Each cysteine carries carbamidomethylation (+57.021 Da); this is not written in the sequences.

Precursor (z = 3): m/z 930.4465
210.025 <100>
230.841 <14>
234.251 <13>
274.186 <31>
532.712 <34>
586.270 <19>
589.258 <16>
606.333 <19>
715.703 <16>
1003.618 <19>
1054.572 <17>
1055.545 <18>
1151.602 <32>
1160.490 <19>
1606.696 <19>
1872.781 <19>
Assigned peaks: y2 +VR (274.186), y9 (1054.572), y10 +P (1151.602), y19++ (1055.545), b9++ (532.712), b10++ +L (589.258), b10-NH3 (1160.490)
Match: CHREPN(-nh3)ATDLLFSNPPPKDEVDVR (outside chance)
Neutral mass: 2788.318 Da

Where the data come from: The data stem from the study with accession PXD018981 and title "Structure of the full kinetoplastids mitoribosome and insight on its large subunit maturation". Species listed for the study: Leishmania tarentolae and Trypanosoma cruzi cruzi. Proteolysis was carried out with trypsin. Acquisition instrument: Q Exactive.